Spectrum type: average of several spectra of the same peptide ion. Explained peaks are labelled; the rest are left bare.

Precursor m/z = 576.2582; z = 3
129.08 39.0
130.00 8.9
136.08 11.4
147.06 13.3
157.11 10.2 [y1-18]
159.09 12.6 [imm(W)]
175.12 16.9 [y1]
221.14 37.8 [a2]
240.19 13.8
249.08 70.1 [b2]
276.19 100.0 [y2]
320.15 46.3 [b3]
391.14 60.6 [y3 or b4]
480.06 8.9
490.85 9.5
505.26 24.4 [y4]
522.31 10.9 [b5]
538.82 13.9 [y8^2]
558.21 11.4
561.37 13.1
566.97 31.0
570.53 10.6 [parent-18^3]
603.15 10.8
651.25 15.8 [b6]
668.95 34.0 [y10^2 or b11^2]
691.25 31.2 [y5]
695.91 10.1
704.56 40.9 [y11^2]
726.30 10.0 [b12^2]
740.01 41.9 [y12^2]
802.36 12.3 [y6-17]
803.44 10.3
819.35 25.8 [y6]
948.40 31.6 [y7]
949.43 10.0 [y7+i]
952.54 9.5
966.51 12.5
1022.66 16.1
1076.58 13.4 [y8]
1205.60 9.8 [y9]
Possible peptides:
- Q[-17.0265]HAAMEKEQWNDTR | near certain
PTMs: cyclisation to pyroglutamate on Q1; Chemical formula: C72H107N23O25S; Protein match: UPF0482 protein YnfB (ynfB, P76170); Residues: 45-58

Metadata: The sample originates from Escherichia coli. Tandem mass spectra were obtained by HCD. Low-resolution MS/MS; allow 0.5 m/z on fragment masses.